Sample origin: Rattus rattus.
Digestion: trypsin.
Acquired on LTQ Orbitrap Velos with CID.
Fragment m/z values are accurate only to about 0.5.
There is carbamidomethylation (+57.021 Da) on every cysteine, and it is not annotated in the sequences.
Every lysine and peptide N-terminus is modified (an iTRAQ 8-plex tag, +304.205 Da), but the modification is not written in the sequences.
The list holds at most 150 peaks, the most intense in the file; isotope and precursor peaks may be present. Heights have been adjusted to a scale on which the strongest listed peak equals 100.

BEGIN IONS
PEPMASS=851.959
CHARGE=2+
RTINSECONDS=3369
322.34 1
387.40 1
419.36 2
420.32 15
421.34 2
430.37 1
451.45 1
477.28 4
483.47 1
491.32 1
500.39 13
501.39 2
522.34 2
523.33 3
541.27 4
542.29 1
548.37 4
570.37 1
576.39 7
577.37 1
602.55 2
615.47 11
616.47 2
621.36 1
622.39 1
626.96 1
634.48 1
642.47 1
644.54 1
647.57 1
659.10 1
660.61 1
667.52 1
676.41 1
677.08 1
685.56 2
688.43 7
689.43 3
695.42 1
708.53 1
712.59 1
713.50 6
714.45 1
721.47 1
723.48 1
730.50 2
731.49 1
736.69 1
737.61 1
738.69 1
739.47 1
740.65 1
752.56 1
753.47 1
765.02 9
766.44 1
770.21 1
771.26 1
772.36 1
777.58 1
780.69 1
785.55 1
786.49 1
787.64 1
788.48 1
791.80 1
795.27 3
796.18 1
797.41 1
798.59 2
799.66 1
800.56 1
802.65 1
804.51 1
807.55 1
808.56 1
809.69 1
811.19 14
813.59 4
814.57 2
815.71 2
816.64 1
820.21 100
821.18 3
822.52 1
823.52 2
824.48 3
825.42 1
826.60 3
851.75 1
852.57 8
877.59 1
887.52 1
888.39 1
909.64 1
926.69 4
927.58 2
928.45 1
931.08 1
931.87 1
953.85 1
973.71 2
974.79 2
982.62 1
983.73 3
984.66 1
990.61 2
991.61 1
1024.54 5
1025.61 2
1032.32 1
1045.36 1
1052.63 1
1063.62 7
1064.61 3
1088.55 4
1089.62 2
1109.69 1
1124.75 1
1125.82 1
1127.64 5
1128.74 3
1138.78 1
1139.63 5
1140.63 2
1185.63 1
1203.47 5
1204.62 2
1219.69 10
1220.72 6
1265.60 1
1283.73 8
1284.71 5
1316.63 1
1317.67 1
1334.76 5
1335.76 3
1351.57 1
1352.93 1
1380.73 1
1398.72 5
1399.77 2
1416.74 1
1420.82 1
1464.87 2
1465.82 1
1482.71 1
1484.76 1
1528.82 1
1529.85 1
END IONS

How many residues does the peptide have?
12 residues in total.

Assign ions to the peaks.
420.32 [b1], 421.34 [b1 13C], 477.28 [b2], 500.39 [y4], 501.39 [y4 13C], 548.37 [a3], 576.39 [b3], 577.37 [b3 13C], 615.47 [y5], 616.47 [y5 13C], 730.50 [y6], 731.49 [y6 13C], 765.02 [b11²⁺], 798.59 [a5], 826.60 [b5], 990.61 [y8], 991.61 [y8 13C], 1088.55 [b7], 1089.62 [b7 13C], 1127.64 [y9], 1128.74 [y9 13C], 1203.47 [b8], 1204.62 [b8 13C], 1283.73 [y11], 1284.71 [y11 13C], 1398.72 [b10-NH3], 1399.77 [b10-NH3 13C]

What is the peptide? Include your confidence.
DGVHLM[Oxidation]DDIVIR
Conf.: 0.99